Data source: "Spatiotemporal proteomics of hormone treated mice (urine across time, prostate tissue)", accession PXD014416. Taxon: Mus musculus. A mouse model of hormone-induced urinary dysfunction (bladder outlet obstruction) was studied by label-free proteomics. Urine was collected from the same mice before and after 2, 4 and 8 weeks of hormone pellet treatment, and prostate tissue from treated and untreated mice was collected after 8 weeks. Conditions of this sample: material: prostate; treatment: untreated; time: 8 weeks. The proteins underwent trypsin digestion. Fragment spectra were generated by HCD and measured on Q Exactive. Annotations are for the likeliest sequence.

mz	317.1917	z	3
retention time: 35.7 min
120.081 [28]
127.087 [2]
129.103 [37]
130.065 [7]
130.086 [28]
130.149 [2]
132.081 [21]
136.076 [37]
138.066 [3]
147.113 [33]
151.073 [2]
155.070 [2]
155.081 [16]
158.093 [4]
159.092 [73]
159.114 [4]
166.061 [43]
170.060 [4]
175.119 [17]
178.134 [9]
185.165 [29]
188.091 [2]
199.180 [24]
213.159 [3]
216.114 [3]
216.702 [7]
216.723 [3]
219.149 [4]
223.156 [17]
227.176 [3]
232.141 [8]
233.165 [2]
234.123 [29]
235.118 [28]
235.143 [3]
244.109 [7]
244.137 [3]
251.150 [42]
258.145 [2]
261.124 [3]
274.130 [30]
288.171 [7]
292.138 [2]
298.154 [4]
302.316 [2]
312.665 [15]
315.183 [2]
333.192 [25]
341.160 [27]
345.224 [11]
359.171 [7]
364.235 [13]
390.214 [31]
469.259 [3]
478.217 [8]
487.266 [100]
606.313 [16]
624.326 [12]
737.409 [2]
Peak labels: y1 147.113, y2 333.192, y3 390.214, y4 487.266, y4^2 244.137, y5 624.326, y5^2 312.665, y6 737.409, b2 213.159, y1-H2O 129.103, y1-NH3 130.086, y2-H2O 315.183, y4-H2O 469.259, a2 185.165, int. HPG 292.138, int. PGW 341.160, int. IIH 364.235, int. HPGW 478.217, imm W 159.092
Candidate sequences:
1. VIIHPGWK (prob. 0.99)
Molecular formula: C47H72N12O9; Intensity explained: 49%; Bond coverage: 6 of 7; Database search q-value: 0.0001; Protein: Complement C1s-1 subcomponent (C1s2, Q8CFG8); Location: 508-515; Species: Mus musculus; Observed mass: 948.553 Da; Order taken from the database: V1-I2